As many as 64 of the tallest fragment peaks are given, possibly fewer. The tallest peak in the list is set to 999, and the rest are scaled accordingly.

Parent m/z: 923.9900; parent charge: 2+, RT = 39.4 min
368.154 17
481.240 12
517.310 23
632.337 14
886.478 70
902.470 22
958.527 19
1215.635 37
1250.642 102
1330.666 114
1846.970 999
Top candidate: (-17.03)-QQQIVPIRGPDDTAGIR (90%)
Modifications: cyclisation to pyroglutamate on the N-terminus
Molecular formula: C79H131N25O26
Calculated mass: 1845.9697 Da
Precursor error: -2.3 ppm
Share of listed intensity explained: 92%
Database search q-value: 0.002
From protein: Methionine aminopeptidase (CHLRE_06g279750v5, A8J1Z0)
Precursor neutral mass: 1845.965 Da
Residues the ladder does not order: Q1-Q3, V5-D11, T13-R17
Ion assignments:
368.154 17 b3
481.240 12 b4
517.310 23 y5
632.337 14 y6
886.478 70 n/a
902.470 22 n/a
958.527 19 n/a
1215.635 37 b11
1250.642 102 y12-17
1330.666 114 b12
1846.970 999 prec

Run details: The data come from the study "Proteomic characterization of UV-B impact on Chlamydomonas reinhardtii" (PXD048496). Sample origin: Chlamydomonas reinhardtii. Proteins were digested with trypsin. Instrument: Q Exactive HF.